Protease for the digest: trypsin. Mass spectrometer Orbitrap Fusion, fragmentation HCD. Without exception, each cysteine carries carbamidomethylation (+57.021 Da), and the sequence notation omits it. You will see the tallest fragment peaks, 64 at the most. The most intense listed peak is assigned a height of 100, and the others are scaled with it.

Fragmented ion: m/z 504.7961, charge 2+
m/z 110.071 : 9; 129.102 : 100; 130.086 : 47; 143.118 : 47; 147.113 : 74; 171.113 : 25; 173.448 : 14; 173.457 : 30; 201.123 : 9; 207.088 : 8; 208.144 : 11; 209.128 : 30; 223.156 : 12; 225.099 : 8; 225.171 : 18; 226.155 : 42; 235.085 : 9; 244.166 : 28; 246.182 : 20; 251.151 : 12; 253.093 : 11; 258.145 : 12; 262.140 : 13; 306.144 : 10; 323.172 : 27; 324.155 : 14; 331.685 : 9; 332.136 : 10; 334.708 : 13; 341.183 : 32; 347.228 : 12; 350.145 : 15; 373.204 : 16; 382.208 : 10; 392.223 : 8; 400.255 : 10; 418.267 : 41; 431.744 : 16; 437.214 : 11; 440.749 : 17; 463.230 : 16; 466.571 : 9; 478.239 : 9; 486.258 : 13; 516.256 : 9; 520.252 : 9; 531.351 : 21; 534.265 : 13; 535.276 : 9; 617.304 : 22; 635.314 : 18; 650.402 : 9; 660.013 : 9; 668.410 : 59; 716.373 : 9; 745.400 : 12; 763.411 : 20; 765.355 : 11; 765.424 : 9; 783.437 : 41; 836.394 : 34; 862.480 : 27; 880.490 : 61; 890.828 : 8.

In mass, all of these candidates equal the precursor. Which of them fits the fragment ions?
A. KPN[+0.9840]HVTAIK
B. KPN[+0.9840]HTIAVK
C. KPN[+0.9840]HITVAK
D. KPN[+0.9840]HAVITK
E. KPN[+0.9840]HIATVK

E; KPN[+0.9840]HIATVK. Per candidate, the matched b and y ions number 13 for A, 16 for B, 14 for C, 13 for D and 19 for E.

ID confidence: confident, 99%
Annotated peaks:
ion	m/z
y1 +K	147.113
y2 +V	246.182
y3 +T	347.228
y4 +A	418.267
y5 +I	531.351
y6 +H	668.410
y6 2+	334.708
y7 +N[+0.9840]	783.437
y7 2+	392.223
y8 +P	880.490
y8 2+	440.749
b2 +KP	226.155
b3 +N[+0.9840]	341.183
b4 +H	478.239
b6 2+ +IA	331.685
b7 +T	763.411
b7 2+	382.208
b8 +V	862.480
b8 2+	431.744
y1-H2O	129.102
y1-NH3	130.086
y4-H2O	400.255
y4-NH3 2+	201.123
y6-H2O	650.402
y7-H2O	765.424
b2-H2O	208.144
b2-NH3	209.128
b3-H2O	323.172
b3-NH3	324.155
b7-H2O	745.400
b7-H2O 2+	373.204
internal HI-CO	223.156
internal N[+0.9840]H-CO	225.099
internal HI	251.151
internal N[+0.9840]H	253.093
internal PN[+0.9840]H	350.145
internal N[+0.9840]HIA	437.214
internal PN[+0.9840]HI	463.230
internal PN[+0.9840]HIA	534.265
internal PN[+0.9840]HIAT	635.314
Imm-H	110.071